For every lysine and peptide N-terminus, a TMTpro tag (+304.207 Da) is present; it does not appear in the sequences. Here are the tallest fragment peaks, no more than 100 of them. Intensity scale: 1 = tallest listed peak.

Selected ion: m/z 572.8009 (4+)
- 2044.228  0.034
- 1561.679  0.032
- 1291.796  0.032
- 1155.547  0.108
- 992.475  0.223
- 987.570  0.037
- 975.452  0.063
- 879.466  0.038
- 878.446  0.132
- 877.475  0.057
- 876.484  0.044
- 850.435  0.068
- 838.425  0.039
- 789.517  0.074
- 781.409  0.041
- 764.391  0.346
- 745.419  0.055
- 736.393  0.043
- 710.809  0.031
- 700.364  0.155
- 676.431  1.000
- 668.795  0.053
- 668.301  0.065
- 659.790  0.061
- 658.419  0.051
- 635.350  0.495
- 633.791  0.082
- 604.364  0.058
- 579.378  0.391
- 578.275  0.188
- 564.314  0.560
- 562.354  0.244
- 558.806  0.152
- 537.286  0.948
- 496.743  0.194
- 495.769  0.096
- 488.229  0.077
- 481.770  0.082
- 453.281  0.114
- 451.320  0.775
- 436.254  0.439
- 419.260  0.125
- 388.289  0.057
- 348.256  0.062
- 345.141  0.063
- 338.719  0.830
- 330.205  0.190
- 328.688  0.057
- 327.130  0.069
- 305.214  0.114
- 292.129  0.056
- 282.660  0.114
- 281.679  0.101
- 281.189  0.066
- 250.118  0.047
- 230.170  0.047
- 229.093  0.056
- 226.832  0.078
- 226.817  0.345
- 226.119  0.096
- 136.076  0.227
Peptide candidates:
- MQAENNYQSELPQK: 0.60
- MQAENNYQSEIPQK: 0.35
The sequence fits with Ile and with Leu.
Observed mass: 2287.174 Da
Peak labels (first sequence): 136.08 = imm(Y), 226.12 = PQ internal, 229.09 = NN internal, 281.68 = y2-NH3++, 292.13 = YQ internal, 305.21 = whole tag, 327.13 = QSE-H2O internal, 330.21 = y3-NH3++, 338.72 = y3++, 345.14 = QSE internal, 436.25 = b1+, 451.32 = y1+, 562.35 = y2-NH3+, 564.31 = b2+, 579.38 = y2+, 635.35 = b3+, 658.42 = y3-H2O+, 676.43 = y3+, 736.39 = a4+, 764.39 = b4+, 789.52 = y4+, 975.45 = b6-NH3+, 987.57 = y6-H2O+, 992.48 = b6+, 1155.55 = b7+

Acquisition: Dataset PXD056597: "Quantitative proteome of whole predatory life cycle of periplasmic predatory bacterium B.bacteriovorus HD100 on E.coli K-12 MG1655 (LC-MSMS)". Taxon: Bdellovibrio bacteriovorus HD100. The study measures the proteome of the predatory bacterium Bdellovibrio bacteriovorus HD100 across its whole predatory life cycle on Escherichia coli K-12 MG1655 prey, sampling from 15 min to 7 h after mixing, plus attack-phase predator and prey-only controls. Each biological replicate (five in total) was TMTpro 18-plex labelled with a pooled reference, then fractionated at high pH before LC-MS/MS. Conditions of this sample: strain: HD100 and K-12 MG1655; material: cell pellet; genotype: wild type; medium: Ca/HEPES buffer. Digestion protease: trypsin. Run on Orbitrap Fusion Lumos.